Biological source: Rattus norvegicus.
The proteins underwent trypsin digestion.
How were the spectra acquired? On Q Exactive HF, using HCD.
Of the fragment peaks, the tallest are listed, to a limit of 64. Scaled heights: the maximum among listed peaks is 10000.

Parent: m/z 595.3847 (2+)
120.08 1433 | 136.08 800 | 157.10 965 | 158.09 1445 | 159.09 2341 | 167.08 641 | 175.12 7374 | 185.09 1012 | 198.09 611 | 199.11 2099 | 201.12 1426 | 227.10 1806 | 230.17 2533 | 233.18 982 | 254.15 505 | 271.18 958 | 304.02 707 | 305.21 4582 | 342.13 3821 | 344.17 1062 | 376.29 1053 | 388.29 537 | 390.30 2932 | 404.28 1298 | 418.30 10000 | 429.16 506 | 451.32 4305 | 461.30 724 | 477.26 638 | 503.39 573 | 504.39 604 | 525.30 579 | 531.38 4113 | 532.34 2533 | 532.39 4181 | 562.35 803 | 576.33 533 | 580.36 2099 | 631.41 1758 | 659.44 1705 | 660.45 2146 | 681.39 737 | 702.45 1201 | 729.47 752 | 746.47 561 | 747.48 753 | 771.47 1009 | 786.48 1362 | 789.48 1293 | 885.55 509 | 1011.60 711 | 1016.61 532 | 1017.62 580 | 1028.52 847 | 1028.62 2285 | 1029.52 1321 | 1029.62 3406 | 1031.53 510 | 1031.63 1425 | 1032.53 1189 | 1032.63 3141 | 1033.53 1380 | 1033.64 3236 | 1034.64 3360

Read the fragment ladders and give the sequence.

The neutral mass of the precursor (m/z 595.3847, 2+) is 1188.755 Da.

From a start of water plus a proton (19.018), the y ions read from the C-terminal end:
y1 175.12: +156.10 = R
y? 729.47: +554.35 = an unread stretch
y? 786.48: +57.01 = G
Gap from the last y ion to MH+: 403.28 = V with the terminal +304.21

From the N-terminus, the b series, with one proton (1.007) as its origin:
b1 404.28: +403.27 = V with the terminal +304.21
b2 461.30: +57.02 = G
b3 532.34: +71.04 = A
b4 631.41: +99.07 = V
b5 702.45: +71.04 = A
b6 789.48: +87.03 = S
Remainder from the last b ion to MH+ minus water: 382.27 = an unread stretch

Across the two ladders, b 789.48 to the complement of y 175.12: 226.17 = possibly L/I + L/I

Together the steps give [TMTpro]-VGAVAS<gap 226.17>R, with each open stretch written as its mass.

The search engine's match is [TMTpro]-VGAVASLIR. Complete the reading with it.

226.17: LI, 226.168 by calculation
Whole peptide: calculated 1188.751 Da, measured 1188.755.

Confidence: secure, 99%
Labelled peaks:
158.09,y1-NH3
175.12,y1
271.18,y2-NH3
305.21,cleaved tag
376.29,a1
404.28,b1
461.30,b2
532.34,b3
631.41,b4
702.45,b5
729.47,y7
771.47,b6-H2O
786.48,y8
789.48,b6